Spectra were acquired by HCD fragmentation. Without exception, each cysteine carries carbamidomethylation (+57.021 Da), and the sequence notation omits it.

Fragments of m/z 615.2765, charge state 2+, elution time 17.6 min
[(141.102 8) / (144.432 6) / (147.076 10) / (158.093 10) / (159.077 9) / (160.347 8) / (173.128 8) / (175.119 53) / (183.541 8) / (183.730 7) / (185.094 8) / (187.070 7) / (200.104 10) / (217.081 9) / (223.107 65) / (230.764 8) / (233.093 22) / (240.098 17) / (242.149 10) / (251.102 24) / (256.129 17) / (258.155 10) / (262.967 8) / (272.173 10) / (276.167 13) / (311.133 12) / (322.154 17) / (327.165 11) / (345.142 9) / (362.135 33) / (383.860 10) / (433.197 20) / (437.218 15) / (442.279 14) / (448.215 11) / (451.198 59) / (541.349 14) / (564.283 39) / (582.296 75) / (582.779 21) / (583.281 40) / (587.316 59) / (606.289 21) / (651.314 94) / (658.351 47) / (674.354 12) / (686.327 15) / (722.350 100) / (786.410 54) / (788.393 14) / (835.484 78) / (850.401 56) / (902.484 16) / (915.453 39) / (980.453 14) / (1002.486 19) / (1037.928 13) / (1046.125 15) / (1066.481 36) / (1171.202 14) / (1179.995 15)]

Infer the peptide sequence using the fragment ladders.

A neutral mass of 1228.538 Da follows from the precursor at m/z 615.2765 with charge 2+.

Take water plus a proton (19.018) as the start and read the y series from the C-terminus:
y1 175.119: +156.101 = R
y2 322.154: +147.035 = M(+15.99)
y3 451.198: +129.044 = E
y4 564.283: +113.085 = L/I
y5 651.314: +87.031 = S
y6 722.350: +71.036 = A
y7 850.401: +128.051 = Q
y9 1066.481: +216.080 = a gap consistent with D + T, or E + S
Last y ion to MH+: 163.06 = Y

Together the steps give Y(216.080 Da)QASLEM(+15.99)R, with each open stretch written as its mass. Mass does not tell L from I, so L stands for either.

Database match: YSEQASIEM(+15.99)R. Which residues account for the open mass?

Gap 216.080 -> SE (216.075)
The peptide's calculated mass is 1228.539 Da.

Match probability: 85%
Not ruled out: YSEQASLEM(+15.99)R [15%]
Fragment annotation, assuming the first: y(1)-NH3+ 158.093, internal-AS 159.077, y(1)+ 175.119, internal-QA 200.104, internal-SE 217.081, a(2)+ 223.107, b(2)-H2O+ 233.093, b(2)+ 251.102, y(2)-CH4SO+ 258.155, y(2)+ 322.154, internal-SEQ 345.142, b(3)-H2O+ 362.135, y(3)+ 451.198, y(4)+ 564.283, prec-CH4SO++ 583.281, y(5)-CH4SO+ 587.316, y(5)+ 651.314, y(6)-CH4SO+ 658.351, y(6)+ 722.350, y(7)-CH4SO+ 786.410, y(7)+ 850.401, y(8)-CH4SO+ 915.453, y(9)-CH4SO+ 1002.486, y(9)+ 1066.481